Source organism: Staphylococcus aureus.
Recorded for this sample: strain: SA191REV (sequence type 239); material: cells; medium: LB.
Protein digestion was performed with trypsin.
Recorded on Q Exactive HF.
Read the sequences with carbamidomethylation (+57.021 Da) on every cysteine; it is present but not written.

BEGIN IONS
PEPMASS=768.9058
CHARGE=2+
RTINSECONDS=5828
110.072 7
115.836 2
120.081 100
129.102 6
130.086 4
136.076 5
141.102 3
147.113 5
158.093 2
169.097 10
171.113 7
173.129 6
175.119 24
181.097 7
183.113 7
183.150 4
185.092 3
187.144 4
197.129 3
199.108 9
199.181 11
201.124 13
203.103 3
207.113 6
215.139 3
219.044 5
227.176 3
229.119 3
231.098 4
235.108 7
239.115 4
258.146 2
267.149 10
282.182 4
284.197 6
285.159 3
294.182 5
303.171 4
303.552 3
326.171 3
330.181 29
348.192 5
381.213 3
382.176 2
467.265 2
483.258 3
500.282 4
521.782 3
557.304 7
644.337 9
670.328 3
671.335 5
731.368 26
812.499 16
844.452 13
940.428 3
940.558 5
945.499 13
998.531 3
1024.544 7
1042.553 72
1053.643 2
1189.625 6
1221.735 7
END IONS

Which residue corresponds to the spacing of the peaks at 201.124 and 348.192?
The gap amounts to 147.068; the matching residue is phenylalanine (F) at residue mass 147.068.

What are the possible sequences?
ISFFPTISSGPIDR
Chance of being right: 0.99

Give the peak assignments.
120.081: F immonium | 158.093: y_1-NH3 | 171.113: internal PT-CO | 173.129: a_2 | 175.119: y_1 | 181.097: internal PT-H2O | 183.113: b_2-H2O | 187.144: internal TI-CO | 197.129: internal TI-H2O | 199.108: internal PT | 201.124: b_2 | 207.113: internal SF-CO | 215.139: internal TI | 229.119: internal ID | 235.108: internal SF | 326.171: internal PID | 330.181: b_3-H2O | 348.192: b_3 | 382.176: internal SFF | 483.258: y_4-NH3 | 500.282: y_4 | 521.782: y_10(2+) | 557.304: y_5 | 644.337: y_6 | 731.368: y_7 | 844.452: y_8 | 945.499: y_9 | 1024.544: y_10-H2O | 1042.553: y_10 | 1189.625: y_11

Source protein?
Teichoic acid D-alanyltransferase (dltB, Q53662), residues 167 to 180; number of other genes with the same peptide: 1.

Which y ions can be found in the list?
y1, y4, y5, y6, y7, y8, y9, y10 and y11.

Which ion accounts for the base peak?
The ion F immonium accounts for m/z 120.081: the immonium ion of phenylalanine.

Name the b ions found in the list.
b2 and b3.